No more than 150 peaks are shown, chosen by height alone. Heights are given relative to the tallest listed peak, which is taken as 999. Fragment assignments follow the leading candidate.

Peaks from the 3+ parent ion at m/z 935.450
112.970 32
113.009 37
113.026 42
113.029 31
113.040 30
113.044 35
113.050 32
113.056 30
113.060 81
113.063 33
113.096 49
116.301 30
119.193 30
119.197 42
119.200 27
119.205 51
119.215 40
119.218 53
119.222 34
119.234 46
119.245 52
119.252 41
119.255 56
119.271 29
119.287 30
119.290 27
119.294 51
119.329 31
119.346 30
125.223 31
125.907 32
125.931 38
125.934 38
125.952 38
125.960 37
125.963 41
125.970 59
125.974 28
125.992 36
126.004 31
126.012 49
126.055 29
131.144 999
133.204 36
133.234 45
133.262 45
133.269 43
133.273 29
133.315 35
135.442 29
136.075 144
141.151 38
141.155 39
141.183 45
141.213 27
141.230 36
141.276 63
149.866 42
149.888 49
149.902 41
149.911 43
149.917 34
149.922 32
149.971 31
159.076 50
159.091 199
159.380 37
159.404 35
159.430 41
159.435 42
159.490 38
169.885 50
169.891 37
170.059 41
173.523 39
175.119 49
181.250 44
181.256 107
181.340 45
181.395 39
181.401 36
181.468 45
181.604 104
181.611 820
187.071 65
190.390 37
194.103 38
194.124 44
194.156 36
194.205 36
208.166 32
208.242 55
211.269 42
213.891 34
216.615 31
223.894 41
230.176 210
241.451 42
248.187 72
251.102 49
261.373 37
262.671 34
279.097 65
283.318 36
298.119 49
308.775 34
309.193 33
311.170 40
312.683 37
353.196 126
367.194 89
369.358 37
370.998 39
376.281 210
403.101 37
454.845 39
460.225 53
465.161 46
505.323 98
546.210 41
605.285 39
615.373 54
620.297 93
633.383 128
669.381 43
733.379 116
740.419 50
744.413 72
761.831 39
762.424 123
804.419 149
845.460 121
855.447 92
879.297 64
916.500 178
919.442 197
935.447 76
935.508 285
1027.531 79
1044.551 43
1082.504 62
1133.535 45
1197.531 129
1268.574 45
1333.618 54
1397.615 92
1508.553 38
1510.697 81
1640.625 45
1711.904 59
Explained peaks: 131.144 tag reporter, 376.281 y1+, 159.091 imm. W, 919.442 b6+, 916.500 y6-CH4SO+, 804.419 b5+, 136.075 imm. Y, 1197.531 b8+, 633.383 y3+, 762.424 y4+, 845.460 y5-CH4SO+, 733.379 b4+, 505.323 y2+, 620.297 b3+, 855.447 b6-CH4SO+, 1397.615 b10+, 1510.697 b11+, 935.447 precursor+++, 744.413 y4-H2O+, 1082.504 b7+, 1333.618 b10-CH4SO+, 615.373 y3-H2O+, 740.419 b5-CH4SO+, 465.161 int(ADYD), 1133.535 b8-CH4SO+, 1268.574 b9+, 669.381 b4-CH4SO+
Assignment: (+229.16)-EM(+15.99)NIADYDAELWQAM(+15.99)EQEK(+229.16) (firm)
Modifications: a TMT 6/10/11-plex tag on the N-terminus, oxidation on M2, oxidation on M15 and a TMT 6/10/11-plex tag on K19 | Elemental formula: C115[13C]8H188N26[15N]2O42S2 | Monoisotopic mass: 2803.3086 Da | Share of listed intensity explained: 36% | Neutral mass: 2803.328 Da | Residues whose order the peaks leave open: E1-N3, W12-M15

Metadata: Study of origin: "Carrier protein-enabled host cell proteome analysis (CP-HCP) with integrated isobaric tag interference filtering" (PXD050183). Taxon: Escherichia coli. Enzymatic digestion was performed using trypsin. Run on Orbitrap Fusion, fragmented with HCD.